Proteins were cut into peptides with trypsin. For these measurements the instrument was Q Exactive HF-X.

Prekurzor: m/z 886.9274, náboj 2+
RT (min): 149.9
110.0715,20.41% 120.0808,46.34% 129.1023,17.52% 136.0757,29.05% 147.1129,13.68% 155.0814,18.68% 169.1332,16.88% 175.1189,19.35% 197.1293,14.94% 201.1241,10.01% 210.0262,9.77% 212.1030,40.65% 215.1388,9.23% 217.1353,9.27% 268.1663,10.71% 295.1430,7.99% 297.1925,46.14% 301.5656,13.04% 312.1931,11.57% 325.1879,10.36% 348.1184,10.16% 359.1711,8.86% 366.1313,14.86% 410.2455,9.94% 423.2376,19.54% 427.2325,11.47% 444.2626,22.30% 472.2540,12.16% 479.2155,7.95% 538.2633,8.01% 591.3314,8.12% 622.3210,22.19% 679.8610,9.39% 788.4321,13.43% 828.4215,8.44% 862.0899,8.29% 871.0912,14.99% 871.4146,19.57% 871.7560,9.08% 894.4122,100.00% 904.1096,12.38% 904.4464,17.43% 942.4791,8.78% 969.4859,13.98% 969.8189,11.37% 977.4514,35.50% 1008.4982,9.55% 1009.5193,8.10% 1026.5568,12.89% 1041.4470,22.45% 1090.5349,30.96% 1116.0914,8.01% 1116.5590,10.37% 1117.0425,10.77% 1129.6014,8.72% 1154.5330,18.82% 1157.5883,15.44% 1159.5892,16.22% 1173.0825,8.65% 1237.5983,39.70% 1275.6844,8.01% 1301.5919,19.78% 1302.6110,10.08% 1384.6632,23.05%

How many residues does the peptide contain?
Residue count: 15.

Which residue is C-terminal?
Arginine, i.e. R.

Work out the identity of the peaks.
120.0808 = imm F | 155.0814 = b2 | 175.1189 = y1 | 212.1030 = b3 | 268.1663 = PGL internal | 297.1925 = a4 | 325.1879 = b4 | 423.2376 = y3 | 444.2626 = a5 | 472.2540 = b5 | 538.2633 = y4 | 894.4122 = y7 | 977.4514 = y8-CH4SO | 1041.4470 = y8 | 1090.5349 = y9-CH4SO | 1154.5330 = y9 | 1237.5983 = y10-CH4SO | 1301.5919 = y10 | 1384.6632 = y11-CH4SO

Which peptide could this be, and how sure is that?
GPGLFFLM(ox)PC(cam)VDTFR [near certain]

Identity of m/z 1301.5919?
The peak at m/z 1301.5919 is y10: the last 10 residues (FLMPCVDTFR), charge 1+.

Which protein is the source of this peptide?
Band 7 domain-containing protein (DPMN_145224, A0A9D4IYL5, Dreissena polymorpha), residues 69 to 83; number of other genes with the same peptide: 2.